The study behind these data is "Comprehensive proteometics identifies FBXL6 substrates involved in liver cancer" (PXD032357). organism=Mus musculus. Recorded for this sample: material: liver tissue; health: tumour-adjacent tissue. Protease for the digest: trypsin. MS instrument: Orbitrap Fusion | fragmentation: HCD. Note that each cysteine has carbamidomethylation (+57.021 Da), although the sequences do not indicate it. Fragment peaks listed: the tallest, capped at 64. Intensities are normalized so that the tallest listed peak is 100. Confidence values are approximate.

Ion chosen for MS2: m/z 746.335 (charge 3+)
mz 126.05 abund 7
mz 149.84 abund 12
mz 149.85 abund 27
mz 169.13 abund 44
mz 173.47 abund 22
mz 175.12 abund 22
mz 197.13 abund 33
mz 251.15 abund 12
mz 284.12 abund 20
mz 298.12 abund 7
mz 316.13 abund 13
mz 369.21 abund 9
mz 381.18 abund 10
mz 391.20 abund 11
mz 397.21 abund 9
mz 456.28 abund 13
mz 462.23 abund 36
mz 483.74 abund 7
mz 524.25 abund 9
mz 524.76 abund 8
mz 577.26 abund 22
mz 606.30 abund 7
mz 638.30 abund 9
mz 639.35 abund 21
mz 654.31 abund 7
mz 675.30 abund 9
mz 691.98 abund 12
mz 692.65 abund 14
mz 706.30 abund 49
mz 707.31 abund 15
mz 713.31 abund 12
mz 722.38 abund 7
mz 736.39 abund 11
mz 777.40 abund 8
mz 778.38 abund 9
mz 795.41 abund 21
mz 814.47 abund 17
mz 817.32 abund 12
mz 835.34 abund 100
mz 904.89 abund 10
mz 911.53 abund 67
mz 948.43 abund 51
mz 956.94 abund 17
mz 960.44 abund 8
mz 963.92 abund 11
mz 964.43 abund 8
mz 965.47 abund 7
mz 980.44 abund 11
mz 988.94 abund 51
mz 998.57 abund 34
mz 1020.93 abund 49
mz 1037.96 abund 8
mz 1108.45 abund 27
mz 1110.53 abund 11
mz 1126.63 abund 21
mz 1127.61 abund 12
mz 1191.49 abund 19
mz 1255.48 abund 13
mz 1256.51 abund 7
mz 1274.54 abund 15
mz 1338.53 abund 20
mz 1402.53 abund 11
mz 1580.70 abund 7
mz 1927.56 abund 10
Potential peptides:
* VPPADLK[+114.0429]M[+15.9949]M[+15.9949]CLEEDASER (prob. 0.99)
Monoisotopic mass: 2235.9810 Da; Cleavages seen: 12 of 17; From protein: Solute carrier family 22 member 1 (Slc22a1, O08966); Protein positions: 313-330; Species: Mus musculus
Assignments: 169.13 = a2 | 175.12 = y1 | 197.13 = b2 | 284.12 = PAD internal | 381.18 = PPAD internal | 391.20 = y3 | 397.21 = PADL internal | 462.23 = y4 | 577.26 = y5 | 639.35 = PADLK[+114.0429] internal | 706.30 = y6 | 713.31 = y17^3 | 817.32 = y7-H2O | 835.34 = y7 | 948.43 = y8 | 963.92 = y15-NH3^2 | 965.47 = b8-NH3 | 988.94 = y16-CH4SO^2 | 1020.93 = y16^2 | 1108.45 = y9 | 1191.49 = y10-CH4SO | 1255.48 = y10 | 1338.53 = y11-CH4SO | 1402.53 = y11